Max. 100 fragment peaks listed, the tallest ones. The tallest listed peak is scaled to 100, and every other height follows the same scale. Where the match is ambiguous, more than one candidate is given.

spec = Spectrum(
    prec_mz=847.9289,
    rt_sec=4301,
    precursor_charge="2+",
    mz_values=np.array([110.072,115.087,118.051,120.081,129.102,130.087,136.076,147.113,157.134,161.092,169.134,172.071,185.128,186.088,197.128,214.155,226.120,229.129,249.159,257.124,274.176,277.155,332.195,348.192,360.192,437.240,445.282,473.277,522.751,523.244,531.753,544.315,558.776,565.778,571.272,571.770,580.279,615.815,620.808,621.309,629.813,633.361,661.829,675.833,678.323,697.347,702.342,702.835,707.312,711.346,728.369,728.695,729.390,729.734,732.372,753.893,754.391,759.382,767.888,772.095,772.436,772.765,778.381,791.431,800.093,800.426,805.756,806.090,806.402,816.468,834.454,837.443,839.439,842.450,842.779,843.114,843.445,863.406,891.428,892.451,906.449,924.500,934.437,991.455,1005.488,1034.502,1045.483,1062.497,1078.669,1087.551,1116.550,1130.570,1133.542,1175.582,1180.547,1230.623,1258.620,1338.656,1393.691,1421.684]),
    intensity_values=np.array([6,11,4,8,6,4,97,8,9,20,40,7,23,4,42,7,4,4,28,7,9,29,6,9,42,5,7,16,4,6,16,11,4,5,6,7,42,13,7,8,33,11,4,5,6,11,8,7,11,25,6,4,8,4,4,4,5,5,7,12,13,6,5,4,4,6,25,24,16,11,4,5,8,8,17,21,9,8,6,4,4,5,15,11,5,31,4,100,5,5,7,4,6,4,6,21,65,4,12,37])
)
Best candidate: GNYSERVGAGAPVYLAA
Confidence: 0.99
Formula: C75H115N21O24 | Share of listed intensity explained: 68% | Bonds covered: 10 of 16 | Neutral mass: 1693.843 Da
Peak assignments: 1062.50 -> b11+; 136.08 -> Imm-Y; 1258.62 -> b13+; 197.13 -> PV internal; 580.28 -> b12++; 360.19 -> PVY internal; 169.13 -> PV-CO internal; 1421.68 -> b14+; 629.81 -> b13++; 1034.50 -> a11+; 277.16 -> YL internal; 249.16 -> YL-CO internal; 711.35 -> b14++; 185.13 -> LA internal; 1230.62 -> a13+; 161.09 -> y2+; 531.75 -> b11++; 473.28 -> PVYL internal; 934.44 -> b9+; 1393.69 -> a14+; 707.31 -> b6+; 991.46 -> b10+; 544.32 -> PVYLA internal; 633.36 -> y6+; 157.13 -> LA-CO internal; 348.19 -> YLA internal; 274.18 -> y3+; 621.31 -> b13-H2O++ iso1; 702.34 -> b14-H2O++; 863.41 -> b8+; 620.81 -> b13-H2O++; 257.12 -> GAGA internal; 767.89 -> b15++; 571.77 -> b12-NH3++; 702.84 -> b14-NH3++; 172.07 -> b2+; 523.24 -> b11-NH3++; 571.27 -> b12-H2O++; 437.24 -> y4+; 906.45 -> a9+; 226.12 -> GAP internal; 186.09 -> GAG internal; 522.75 -> b11-H2O++

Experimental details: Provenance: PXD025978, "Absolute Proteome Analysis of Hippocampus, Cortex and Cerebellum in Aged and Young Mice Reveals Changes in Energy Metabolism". The specimen is from Mus musculus. Proteolysis was carried out with trypsin. Fragmentation: HCD; instrument: Q Exactive HF.